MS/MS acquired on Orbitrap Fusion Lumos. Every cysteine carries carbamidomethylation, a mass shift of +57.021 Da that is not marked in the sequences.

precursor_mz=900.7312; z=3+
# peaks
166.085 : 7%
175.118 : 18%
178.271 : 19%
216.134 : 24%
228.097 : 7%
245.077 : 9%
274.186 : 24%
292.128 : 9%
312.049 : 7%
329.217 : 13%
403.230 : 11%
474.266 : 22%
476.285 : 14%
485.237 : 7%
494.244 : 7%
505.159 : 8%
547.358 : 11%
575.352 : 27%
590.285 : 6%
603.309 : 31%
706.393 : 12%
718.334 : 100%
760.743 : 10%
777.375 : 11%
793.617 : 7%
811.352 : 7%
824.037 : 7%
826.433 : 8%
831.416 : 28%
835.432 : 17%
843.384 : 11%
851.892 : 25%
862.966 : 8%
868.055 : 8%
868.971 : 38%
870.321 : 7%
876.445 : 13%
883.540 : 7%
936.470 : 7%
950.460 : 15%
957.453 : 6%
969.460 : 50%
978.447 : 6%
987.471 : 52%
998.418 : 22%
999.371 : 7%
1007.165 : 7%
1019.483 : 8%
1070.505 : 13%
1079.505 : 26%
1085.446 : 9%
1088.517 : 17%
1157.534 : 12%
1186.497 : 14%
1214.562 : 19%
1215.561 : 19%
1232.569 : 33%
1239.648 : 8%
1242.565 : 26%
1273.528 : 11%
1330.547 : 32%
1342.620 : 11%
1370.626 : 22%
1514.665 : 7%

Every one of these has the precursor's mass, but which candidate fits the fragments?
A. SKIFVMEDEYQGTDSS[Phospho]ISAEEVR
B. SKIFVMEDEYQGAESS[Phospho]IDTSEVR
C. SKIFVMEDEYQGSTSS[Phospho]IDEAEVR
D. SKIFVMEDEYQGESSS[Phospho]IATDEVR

Option C.

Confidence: 95%
Ion assignments: y6 = 718.33 | y9-H3PO4 = 987.47 | y12-H3PO4 = 1232.57 | y12 = 1330.55 | y5 = 603.31 | y7 = 831.42 | b5 = 575.35 | b9 = 1079.51 | b10 = 1242.57 | b2 = 216.13 | y2 = 274.19 | b11 = 1370.63 | y8 = 998.42 | y4 = 474.27 | a10 isotope = 1215.56 | a10 = 1214.56 | y1 = 175.12 | y10-H3PO4 = 1088.52 | b7 = 835.43 | b8 = 950.46 | b4 = 476.29 | y10 = 1186.50 | b3 = 329.22 | b6 = 706.39 | y11 = 1273.53 | a11 = 1342.62 | a5 = 547.36 | y3 = 403.23 | y9 = 1085.45 | int ED = 245.08 | int YQ = 292.13 | int MEDE = 505.16 | b13 = 1514.67 | y9-H3PO4++ = 494.24